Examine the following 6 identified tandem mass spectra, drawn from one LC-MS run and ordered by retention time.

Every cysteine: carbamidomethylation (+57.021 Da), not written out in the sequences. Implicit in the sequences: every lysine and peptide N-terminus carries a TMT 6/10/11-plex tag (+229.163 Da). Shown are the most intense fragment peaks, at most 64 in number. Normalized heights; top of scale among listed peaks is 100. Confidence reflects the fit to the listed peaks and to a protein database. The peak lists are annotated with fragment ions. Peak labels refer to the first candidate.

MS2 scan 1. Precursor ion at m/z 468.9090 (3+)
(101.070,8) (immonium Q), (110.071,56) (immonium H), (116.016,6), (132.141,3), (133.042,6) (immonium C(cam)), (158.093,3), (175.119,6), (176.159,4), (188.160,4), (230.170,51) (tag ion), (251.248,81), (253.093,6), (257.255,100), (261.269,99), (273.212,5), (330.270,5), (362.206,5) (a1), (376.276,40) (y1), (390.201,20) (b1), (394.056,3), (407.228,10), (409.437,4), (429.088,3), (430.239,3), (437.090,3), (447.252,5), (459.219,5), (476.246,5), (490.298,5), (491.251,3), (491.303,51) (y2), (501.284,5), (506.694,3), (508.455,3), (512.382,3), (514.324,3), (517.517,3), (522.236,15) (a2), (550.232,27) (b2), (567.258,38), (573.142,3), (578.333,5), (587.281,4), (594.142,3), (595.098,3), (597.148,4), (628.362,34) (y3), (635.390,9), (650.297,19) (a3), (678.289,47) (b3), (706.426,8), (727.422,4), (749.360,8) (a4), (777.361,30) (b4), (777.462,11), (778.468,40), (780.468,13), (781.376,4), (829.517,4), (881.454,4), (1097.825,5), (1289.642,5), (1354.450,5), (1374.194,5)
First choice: CCQVHDK - 0.99
Precursor error: -0.3 ppm | Bond coverage: 6 of 6 | Organism: Mytilus galloprovincialis | Precursor neutral mass: 1403.705 Da

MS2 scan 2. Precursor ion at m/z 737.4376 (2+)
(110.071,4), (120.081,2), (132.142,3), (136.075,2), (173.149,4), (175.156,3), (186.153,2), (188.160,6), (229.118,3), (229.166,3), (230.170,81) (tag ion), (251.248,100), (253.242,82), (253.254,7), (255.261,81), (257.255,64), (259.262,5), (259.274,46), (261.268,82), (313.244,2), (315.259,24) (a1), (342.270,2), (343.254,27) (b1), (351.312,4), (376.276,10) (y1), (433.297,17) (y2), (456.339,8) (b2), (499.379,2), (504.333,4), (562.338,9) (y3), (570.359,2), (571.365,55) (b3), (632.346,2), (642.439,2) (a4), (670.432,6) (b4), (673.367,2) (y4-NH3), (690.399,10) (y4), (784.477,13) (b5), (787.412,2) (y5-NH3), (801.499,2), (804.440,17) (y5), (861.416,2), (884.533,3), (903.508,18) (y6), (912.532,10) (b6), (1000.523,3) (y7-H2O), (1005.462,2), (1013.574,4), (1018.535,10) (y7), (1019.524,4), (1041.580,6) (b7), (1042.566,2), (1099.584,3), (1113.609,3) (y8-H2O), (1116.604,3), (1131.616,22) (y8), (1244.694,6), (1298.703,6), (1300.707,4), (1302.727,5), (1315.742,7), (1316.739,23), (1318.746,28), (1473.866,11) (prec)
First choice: ILDVNQEGK - 0.99
Precursor error: +0.1 ppm | Bond coverage: 8 of 8 | Organism: Mytilus galloprovincialis | Precursor neutral mass: 1472.861 Da

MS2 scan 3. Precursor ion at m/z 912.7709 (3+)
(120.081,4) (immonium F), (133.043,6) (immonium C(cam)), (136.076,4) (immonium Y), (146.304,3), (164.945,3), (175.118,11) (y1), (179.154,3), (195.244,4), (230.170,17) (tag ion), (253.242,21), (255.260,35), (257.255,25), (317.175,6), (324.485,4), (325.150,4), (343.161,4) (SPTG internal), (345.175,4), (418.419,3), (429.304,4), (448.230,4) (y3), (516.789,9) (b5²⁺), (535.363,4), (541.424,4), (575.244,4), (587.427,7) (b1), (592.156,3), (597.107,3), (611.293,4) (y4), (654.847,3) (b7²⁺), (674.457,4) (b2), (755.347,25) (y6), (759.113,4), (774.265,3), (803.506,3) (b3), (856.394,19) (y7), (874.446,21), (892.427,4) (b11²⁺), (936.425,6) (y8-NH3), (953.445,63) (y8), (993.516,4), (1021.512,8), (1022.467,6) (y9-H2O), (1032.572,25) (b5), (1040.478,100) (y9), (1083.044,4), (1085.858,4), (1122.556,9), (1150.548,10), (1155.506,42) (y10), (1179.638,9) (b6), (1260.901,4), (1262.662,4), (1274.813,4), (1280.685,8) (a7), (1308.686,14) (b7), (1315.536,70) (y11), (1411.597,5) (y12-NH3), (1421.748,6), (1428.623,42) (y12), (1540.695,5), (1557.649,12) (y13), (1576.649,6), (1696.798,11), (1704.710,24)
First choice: KSENDFELCDSPTGSYSWR - 0.99
Precursor error: +0.2 ppm | Bond coverage: 15 of 18 | Organism: Mytilus galloprovincialis | Precursor neutral mass: 2735.291 Da

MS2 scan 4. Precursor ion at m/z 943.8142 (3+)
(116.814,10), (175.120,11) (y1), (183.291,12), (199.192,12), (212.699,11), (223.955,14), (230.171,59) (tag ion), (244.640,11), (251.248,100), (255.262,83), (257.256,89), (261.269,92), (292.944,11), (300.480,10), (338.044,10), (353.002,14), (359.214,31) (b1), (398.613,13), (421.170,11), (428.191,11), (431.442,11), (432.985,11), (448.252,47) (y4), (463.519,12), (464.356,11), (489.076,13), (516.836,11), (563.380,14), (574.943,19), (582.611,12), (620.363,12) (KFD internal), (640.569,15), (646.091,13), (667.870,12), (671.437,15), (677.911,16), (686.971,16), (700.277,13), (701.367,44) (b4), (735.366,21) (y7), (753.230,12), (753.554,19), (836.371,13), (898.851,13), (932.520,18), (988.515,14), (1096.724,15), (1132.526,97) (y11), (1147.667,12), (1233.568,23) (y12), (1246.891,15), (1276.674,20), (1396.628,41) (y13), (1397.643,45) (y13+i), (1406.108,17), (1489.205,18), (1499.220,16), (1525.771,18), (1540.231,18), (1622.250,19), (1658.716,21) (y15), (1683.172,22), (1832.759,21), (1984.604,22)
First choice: ELNDIKFDYTPGQDTADSVSR - 0.90
Precursor error: -0.9 ppm | Bond coverage: 9 of 20 | Organism: Mytilus galloprovincialis | Precursor neutral mass: 2828.421 Da

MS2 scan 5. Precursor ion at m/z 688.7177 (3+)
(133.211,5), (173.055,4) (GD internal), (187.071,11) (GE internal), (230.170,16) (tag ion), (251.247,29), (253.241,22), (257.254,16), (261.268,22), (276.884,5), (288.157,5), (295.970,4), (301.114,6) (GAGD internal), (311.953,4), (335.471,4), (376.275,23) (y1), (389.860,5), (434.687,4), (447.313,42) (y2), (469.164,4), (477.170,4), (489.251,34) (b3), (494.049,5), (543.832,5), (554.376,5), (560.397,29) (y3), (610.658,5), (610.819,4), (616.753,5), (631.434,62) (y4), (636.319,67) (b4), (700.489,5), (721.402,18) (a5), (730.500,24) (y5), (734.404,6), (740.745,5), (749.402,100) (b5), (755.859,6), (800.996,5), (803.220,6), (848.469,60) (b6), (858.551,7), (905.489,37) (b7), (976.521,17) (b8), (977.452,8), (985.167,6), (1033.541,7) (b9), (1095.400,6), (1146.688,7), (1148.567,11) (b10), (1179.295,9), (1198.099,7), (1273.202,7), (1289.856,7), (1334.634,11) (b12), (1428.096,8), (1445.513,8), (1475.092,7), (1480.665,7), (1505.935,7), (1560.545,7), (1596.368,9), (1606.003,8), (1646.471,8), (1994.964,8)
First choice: SGDFLVGAGDGEVALAK - 0.99
Precursor error: +0.4 ppm | Bond coverage: 13 of 16 | Precursor neutral mass: 2063.131 Da

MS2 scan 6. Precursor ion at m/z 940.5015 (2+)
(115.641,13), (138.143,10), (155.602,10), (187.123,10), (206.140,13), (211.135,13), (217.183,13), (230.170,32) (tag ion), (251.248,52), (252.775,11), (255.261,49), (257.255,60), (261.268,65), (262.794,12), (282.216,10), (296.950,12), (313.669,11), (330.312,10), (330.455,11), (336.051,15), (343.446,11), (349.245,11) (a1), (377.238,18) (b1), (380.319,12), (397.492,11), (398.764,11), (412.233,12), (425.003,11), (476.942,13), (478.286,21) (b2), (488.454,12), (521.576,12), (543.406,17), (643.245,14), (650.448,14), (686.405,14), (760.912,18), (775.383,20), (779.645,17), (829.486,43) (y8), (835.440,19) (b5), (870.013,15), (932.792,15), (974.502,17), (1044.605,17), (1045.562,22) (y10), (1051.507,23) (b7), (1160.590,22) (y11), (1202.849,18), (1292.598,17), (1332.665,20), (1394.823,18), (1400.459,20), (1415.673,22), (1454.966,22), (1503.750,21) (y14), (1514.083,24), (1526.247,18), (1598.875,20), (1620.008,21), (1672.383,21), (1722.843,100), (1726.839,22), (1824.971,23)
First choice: FTLEDTDLSVANAVR - 0.90
Precursor error: -0.3 ppm | Bond coverage: 5 of 14 | Organism: Mytilus galloprovincialis | Precursor neutral mass: 1878.988 Da

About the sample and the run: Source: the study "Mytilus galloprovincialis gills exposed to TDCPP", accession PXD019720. The sample analysed here came from Mytilus galloprovincialis. The sample: run type: fraction series; material: gills; mixed conditions: control, solvent control (acetone) and TDCPP 10 µg/L at 7 and 28 days; extract: high pH reversed-phase peptide fraction; fraction: fraction 4. The proteins had been digested by trypsin. Mass spectrometer: LTQ Orbitrap Elite.